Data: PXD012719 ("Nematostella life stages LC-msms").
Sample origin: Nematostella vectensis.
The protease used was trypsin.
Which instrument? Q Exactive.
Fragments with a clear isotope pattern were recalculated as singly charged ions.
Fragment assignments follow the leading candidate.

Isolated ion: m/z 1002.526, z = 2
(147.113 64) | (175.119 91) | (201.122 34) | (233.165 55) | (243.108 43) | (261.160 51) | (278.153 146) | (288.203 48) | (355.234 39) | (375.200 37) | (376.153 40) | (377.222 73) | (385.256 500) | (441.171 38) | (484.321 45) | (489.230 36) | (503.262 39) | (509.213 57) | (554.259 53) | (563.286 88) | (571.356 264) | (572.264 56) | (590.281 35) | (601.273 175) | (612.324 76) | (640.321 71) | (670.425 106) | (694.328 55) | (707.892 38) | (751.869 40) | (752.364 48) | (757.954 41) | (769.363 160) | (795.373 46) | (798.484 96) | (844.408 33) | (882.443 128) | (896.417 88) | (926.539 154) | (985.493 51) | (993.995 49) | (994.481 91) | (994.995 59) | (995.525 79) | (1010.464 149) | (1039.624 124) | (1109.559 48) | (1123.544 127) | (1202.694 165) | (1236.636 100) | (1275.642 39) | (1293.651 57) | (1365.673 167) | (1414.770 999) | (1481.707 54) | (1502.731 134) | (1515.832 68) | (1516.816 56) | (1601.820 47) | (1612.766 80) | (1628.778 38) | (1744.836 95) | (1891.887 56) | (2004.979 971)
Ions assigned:
y1 +R 175.119
y2 +I 288.203
y3 +P 385.256
y4 +V 484.321
y5 +S 571.356
y6 +V 670.425
y7 +Q 798.484
y8 +Q 926.539
y9 +L 1039.624
y10 +Y 1202.694
y12 +PD 1414.770
y12²⁺ 707.892
y13 +T 1515.832
b2 +LS 201.122
b6 489.230
b7 +T 590.281
b7-H2O 572.264
b15-H2O 1502.731
int PDY 376.153
Sequence: LSSGGSTPDYLQQVSVPIR (99%)
PTMs: none
Formula: C87H142N24O30
Monoisotopic mass: 2003.0324 Da
Species: Nematostella vectensis
Order taken from the database: L1-S2, S3-S6, P8-D9